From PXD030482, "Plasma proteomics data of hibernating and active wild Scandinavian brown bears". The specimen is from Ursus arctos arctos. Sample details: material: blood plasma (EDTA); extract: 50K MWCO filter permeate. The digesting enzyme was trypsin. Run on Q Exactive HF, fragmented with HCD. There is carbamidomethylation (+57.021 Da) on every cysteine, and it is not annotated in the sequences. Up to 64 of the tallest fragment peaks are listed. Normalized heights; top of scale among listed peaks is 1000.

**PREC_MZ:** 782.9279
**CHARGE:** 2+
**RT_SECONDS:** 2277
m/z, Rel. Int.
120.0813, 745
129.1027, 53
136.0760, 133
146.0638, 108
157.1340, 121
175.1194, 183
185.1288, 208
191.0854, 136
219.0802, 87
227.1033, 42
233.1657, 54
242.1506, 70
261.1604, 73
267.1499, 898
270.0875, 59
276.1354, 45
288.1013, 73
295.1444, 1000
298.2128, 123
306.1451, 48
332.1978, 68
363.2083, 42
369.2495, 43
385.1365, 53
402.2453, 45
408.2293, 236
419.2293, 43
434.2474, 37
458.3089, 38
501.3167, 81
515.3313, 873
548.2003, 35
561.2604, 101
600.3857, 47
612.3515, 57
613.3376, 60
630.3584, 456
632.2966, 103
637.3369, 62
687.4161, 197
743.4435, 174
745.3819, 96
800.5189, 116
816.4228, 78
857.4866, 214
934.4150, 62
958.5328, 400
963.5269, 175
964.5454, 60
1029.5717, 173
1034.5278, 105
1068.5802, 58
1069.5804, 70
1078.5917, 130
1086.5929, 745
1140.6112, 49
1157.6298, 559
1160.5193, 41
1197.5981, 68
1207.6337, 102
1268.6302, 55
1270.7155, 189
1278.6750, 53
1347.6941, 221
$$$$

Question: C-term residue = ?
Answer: R, arginine.

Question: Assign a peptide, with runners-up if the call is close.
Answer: FFLAGATNLN(+0.98)GGLLR, 99%

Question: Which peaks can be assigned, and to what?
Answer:
y1	175.1194
y4	458.3089
y5	515.3313
y6	630.3584
y7	743.4435
y8	857.4866
y9	958.5328
y10	1029.5717
y11	1086.5929
y12	1157.6298
y13	1270.7155
b2	295.1444
b3	408.2293
y6-NH3	613.3376
y11-H2O	1068.5802
y12-NH3	1140.6112
a2	267.1499
internal-LA-CO	157.1340
internal-LA	185.1288
internal-FL-CO	233.1657
internal-LAG	242.1506
internal-FL	261.1604
internal-FLA	332.1978
Imm-F	120.0813
y11-H2O iso1	1069.5804